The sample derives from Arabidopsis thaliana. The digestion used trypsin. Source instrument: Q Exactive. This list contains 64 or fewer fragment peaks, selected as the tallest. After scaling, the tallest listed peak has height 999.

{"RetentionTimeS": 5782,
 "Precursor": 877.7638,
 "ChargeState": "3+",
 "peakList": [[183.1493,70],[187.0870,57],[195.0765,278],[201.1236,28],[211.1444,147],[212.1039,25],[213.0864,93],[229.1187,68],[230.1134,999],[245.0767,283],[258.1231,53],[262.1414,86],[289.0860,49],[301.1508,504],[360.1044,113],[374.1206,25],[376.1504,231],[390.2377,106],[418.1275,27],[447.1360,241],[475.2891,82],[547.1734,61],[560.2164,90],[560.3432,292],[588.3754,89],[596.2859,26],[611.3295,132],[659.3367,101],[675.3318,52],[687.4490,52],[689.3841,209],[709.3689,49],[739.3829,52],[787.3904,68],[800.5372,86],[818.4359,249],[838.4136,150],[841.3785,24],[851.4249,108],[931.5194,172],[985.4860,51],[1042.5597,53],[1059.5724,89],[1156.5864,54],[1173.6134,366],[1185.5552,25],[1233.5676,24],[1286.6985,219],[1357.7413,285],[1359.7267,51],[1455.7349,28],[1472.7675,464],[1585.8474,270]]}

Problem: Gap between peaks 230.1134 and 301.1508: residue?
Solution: The gap is 71.0374, which matches alanine (A), residue mass 71.0371.

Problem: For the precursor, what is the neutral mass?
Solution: Computed: 2630.270 Da. Method: (m/z − 1.00728) × 3.

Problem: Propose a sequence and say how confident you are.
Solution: {"TQAWSDEDLLDALNQLEEGLKDK": "99%"}

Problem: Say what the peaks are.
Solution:
DL-CO internal 201.1236
b_2-H2O+ 212.1039
b_2-NH3+ 213.0864
DL internal 229.1187
b_2+ 230.1134
DE internal 245.0767
AW internal 258.1231
y_2+ 262.1414
b_3+ 301.1508
DED internal 360.1044
y_3+ 390.2377
SDED internal 447.1360
y_5+ 560.3432
y_6+ 689.3841
y_7+ 818.4359
y_8+ 931.5194
y_9-NH3+ 1042.5597
y_9+ 1059.5724
y_10-NH3+ 1156.5864
y_10+ 1173.6134
y_11+ 1286.6985
y_12+ 1357.7413
y_13-NH3+ 1455.7349
y_13+ 1472.7675
y_14+ 1585.8474

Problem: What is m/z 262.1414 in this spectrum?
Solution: For m/z 262.1414, the assignment is y_2+: the last 2 residues (DK), charge 1+.

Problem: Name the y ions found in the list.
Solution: y2, y3, y5, y6, y7, y8, y9, y10, y11, y12, y13 and y14.